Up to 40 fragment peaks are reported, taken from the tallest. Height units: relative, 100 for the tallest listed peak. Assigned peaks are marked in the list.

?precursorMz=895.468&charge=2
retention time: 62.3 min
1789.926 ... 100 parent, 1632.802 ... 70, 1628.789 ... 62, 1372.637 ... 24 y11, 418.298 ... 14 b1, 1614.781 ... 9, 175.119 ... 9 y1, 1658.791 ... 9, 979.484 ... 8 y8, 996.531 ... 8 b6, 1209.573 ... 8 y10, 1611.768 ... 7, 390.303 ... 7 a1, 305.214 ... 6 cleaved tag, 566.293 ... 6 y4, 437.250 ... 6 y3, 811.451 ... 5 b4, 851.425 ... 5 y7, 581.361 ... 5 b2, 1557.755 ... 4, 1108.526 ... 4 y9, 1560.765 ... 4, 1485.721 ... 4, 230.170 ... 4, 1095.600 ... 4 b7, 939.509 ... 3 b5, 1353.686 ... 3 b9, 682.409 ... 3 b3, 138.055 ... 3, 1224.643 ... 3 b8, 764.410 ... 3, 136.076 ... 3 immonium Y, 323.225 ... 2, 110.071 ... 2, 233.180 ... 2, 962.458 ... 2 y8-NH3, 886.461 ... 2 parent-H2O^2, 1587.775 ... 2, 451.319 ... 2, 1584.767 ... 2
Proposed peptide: [TMTpro]-IYTEQGVEEYVR 99%
Monoisotopic mass: 1788.9219 Da
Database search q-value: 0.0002
Source protein: 5'-nucleotidase, cytosolic IA (Nt5c1a, A0A8I5ZYY7)
Organism: Rattus norvegicus
Measured neutral mass: 1788.921 Da

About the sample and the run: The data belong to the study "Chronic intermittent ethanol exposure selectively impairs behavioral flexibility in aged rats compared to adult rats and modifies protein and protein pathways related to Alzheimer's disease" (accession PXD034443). Species of origin: Rattus norvegicus. Conditions of this sample: material: hippocampus; time: aged (70 weeks old at start); tmt mix: ethanol gavage and water gavage rats; fraction: 17. Proteins were digested with trypsin. MS instrument: Q Exactive HF.